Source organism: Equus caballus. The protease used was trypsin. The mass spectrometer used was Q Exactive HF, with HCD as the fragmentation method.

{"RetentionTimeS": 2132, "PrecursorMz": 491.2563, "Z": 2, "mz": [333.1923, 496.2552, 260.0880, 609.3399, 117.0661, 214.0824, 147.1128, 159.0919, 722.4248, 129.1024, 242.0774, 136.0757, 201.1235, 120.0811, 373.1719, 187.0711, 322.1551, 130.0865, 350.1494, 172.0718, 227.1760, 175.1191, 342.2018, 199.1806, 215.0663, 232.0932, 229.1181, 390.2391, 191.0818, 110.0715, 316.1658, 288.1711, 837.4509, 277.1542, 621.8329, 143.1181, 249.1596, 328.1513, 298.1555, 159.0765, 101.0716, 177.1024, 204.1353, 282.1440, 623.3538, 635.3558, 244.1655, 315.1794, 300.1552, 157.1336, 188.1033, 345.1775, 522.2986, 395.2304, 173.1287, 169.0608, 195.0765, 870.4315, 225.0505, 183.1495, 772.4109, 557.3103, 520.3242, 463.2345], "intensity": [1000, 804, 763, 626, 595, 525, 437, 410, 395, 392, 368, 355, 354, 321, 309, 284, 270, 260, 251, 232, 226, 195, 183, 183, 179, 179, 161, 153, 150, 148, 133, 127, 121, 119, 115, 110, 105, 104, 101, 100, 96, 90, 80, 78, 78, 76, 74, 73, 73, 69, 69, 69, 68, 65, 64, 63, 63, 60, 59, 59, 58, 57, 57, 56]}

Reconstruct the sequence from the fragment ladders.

Neutral mass 980.498 Da (precursor m/z 491.2563, 2+).

In the y series, reading runs from the C-terminus and begins at water plus a proton (19.018):
y1 147.1128: +128.0950 = K
y2 333.1923: +186.0795 = W
y3 496.2552: +163.0629 = Y
y4 609.3399: +113.0847 = L/I
y5 722.4248: +113.0849 = L/I
y6 837.4509: +115.0261 = D
Last y -> MH+ (whole peptide): 144.05 = S with the terminal +57.02

We read the b series from the N-terminus, starting from a proton (1.007):
b2 260.0880: +259.0807 = a gap consistent with C(+57.02) + V, or M + Q
b3 373.1719: +113.0839 = L/I

The peptide in the match is (+57.02)-SDIIYWK, at 980.497 Da by calculation. Caveat: nothing in these steps tells L from I.

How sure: 85%
Assigned peaks: y2 = 333.1923 | y3 = 496.2552 | b2 = 260.0880 | y4 = 609.3399 | a1 = 117.0661 | y1 = 147.1128 | W immonium = 159.0919 | y5 = 722.4248 | y1-H2O = 129.1024 | b2-H2O = 242.0774 | Y immonium = 136.0757 | internal-DI-CO = 201.1235 | b3 = 373.1719 | internal-YW-CO = 322.1551 | y1-NH3 = 130.0865 | internal-YW = 350.1494 | internal-II = 227.1760 | internal-DII = 342.2018 | internal-II-CO = 199.1806 | a2 = 232.0932 | internal-DI = 229.1181 | internal-IIY = 390.2391 | y2-NH3 = 316.1658 | y6 = 837.4509 | internal-IY = 277.1542 | internal-IY-CO = 249.1596 | y2-H2O = 315.1794 | a3 = 345.1775 | internal-IYW = 463.2345